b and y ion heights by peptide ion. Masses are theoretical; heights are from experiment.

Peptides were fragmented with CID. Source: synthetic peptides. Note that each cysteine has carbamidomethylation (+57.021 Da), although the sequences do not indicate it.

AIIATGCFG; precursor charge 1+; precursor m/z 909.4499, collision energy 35
369.250 2 b4
383.138 6 y3
440.160 3 y4
470.297 11 b5
527.319 11 b6
541.208 39 y5
612.245 52 y6
687.349 41 b7
725.329 53 y7
834.418 100 b8

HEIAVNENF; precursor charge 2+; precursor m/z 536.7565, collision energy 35
166.086 11 y1
226.119 3 b4++
267.109 5 b2
280.129 19 y2
332.674 2 b6++
380.193 7 b3
397.196 24 b7++
409.172 6 y3
451.230 17 b4
454.217 21 b8++
523.215 45 y4
550.298 100 b5
622.283 5 y5
664.341 29 b6
693.320 4 y6
793.384 38 b7
806.404 5 y7
907.427 38 b8

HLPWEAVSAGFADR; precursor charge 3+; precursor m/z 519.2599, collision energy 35
251.150 1 b2
290.146 7 y2
318.659 4 y6++
332.166 1 b5++
361.183 14 y3
362.175 15 y7++
367.685 7 b6++
411.709 6 y8++
417.219 31 b7++
447.227 3 y9++
460.735 32 b8++
496.253 38 b9++
508.251 32 y4
511.749 3 y10++
565.273 100 y5
598.298 17 b11++
633.817 21 b12++
636.310 17 y6
663.325 4 b5
691.330 3 b13++
723.342 24 y7
734.362 15 b6
822.410 3 y8
833.430 12 b7

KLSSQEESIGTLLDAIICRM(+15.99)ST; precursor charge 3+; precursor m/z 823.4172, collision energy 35
510.234 25 y4
637.335 12 b12++
670.265 62 y5
693.877 19 b13++
751.391 31 b14++
783.349 69 y6
786.909 44 b15++
790.413 12 y14++
802.394 44 b7
843.451 62 b16++
896.433 19 y7
899.993 75 b17++
967.470 6 y8
980.009 38 b18++
1002.510 6 b9
1058.059 100 b19++
1059.532 38 b10
1082.497 12 y9
1131.577 100 b20++
1175.093 6 b21++

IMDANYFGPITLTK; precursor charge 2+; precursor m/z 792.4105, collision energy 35
245.132 2 b2
248.160 2 y2
360.159 5 b3
361.245 5 y3
431.196 3 b4
462.292 14 y4
545.239 5 b5
577.316 4 y10++
670.348 3 y12++
672.429 18 y6
708.302 20 b6
729.451 75 y7
735.869 12 y13++
855.371 12 b7
876.519 100 y8
912.392 3 b8
1039.582 33 y9
1122.529 7 b10
1153.625 23 y10
1223.577 3 b11
1224.662 9 y11
1336.661 3 b12
1339.689 23 y12
1437.708 3 b13

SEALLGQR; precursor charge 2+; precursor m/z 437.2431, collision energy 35
175.119 4 y1
217.082 40 b2
288.119 32 b3
303.178 6 y2
329.206 4 y6++
360.199 100 y3
393.727 1 y7++
401.203 37 b4
473.283 67 y4
514.287 46 b5
571.309 3 b6
586.367 27 y5
657.404 69 y6
699.367 3 b7

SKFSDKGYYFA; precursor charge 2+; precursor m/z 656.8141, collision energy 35
216.134 8 b2
237.123 10 y2
283.134 6 b5++
363.203 7 b3
400.187 4 y3
432.200 1 y7++
450.235 4 b4
538.756 22 b9++
549.251 1 y9++
563.250 3 y4
565.262 11 b5
612.290 100 b10++
613.298 54 y10++
620.271 4 y5
693.357 8 b6
748.366 10 y6
750.378 3 b7
863.393 7 y7
913.441 20 b8
950.425 25 y8
1076.505 39 b9
1097.494 55 y9

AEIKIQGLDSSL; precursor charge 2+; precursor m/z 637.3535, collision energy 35
201.087 11 b2
219.134 13 y2
306.166 9 y3
314.171 17 b3
370.719 2 b7++
421.193 34 y4
427.261 4 b8++
442.266 15 b4
480.772 9 y9++
484.774 13 b9++
528.290 34 b10++
534.277 26 y5
537.314 36 y10++
555.350 40 b5
571.806 38 b11++
591.298 68 y6
601.835 11 y11++
683.409 94 b6
719.357 23 y7
740.430 11 b7
832.441 19 y8
853.514 100 b8
960.536 36 y9
968.541 32 b9
1055.573 28 b10
1073.620 13 y10
1142.605 4 b11

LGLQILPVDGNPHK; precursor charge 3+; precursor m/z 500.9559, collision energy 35
171.113 3 b2
276.648 3 y5++
284.197 6 b3
334.162 2 y6++
381.224 3 y3
383.696 1 y7++
412.255 11 b4
432.222 100 y8++
488.764 43 y9++
525.340 15 b5
545.306 36 y10++
552.289 4 y5
609.336 37 y11++
638.424 10 b6
665.878 23 y12++
667.316 13 y6
677.878 8 b13++
694.388 52 y13++
735.476 2 b7
766.384 3 y7
834.545 2 b8
863.437 23 y8
949.572 1 b9
976.521 4 y9

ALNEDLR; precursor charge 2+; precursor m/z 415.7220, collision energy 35
175.119 3 y1
185.128 28 b2
288.203 18 y2
299.171 6 b3
323.661 17 y5++
380.203 10 y6++
403.230 24 y3
428.214 3 b4
532.273 15 y4
543.241 11 b5
646.315 100 y5
656.325 1 b6

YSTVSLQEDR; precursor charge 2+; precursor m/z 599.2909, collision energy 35
251.103 8 b2
290.146 6 y2
352.150 3 b3
419.188 12 y3
423.719 6 y7++
451.219 8 b4
474.243 9 y8++
538.251 3 b5
547.247 28 y4
651.335 3 b6
660.331 22 y5
747.363 100 y6
779.393 3 b7
846.432 20 y7
908.436 2 b8
947.479 26 y8
1023.463 3 b9
1034.511 5 y9